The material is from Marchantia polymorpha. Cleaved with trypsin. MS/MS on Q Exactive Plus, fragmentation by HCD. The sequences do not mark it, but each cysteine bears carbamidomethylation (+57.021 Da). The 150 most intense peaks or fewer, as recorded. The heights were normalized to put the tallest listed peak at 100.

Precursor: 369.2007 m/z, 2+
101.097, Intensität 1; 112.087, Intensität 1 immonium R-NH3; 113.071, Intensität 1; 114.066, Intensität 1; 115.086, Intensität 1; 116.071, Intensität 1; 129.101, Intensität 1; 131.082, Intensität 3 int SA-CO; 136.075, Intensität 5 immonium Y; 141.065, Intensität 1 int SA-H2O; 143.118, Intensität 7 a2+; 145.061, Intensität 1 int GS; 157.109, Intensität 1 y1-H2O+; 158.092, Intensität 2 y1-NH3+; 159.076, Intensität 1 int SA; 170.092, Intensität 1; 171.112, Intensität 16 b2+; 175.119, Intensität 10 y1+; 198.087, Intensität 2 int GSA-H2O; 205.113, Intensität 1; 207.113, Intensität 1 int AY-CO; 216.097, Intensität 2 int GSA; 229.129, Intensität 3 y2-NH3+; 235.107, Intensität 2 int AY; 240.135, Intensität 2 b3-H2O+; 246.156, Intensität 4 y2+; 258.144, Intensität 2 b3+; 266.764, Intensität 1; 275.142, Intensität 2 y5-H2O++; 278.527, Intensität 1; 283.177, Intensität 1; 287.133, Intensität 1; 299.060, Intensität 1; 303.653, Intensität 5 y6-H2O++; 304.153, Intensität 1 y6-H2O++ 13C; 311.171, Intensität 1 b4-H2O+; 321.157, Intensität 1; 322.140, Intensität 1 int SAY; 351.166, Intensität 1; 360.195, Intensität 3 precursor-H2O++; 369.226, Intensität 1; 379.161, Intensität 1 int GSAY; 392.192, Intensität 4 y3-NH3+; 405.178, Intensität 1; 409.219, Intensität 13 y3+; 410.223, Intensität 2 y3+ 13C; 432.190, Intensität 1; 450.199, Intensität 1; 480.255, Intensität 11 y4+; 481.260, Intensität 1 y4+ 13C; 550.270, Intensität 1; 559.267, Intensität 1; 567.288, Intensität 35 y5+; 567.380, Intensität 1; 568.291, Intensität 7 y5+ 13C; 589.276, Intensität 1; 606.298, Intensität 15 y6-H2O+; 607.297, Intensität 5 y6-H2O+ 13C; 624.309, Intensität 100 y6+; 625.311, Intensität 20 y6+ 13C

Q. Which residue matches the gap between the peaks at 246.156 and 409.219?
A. That is a gap of 163.063, so it matches tyrosine (Y) (residue mass 163.063).

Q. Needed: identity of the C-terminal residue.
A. R = arginine.

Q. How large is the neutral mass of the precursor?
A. First m/z − 1.00728, then × 2: 736.387 Da.

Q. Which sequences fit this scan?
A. IGSAYAR
Reliability: 0.99

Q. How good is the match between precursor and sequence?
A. The m/z should be 369.2007 in theory, so the error is +0.1 ppm.

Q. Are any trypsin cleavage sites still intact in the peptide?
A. Zero missed sites.

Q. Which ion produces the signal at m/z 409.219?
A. The peak at m/z 409.219 belongs to y3+, i.e. the last 3 residues (YAR), charge 1+.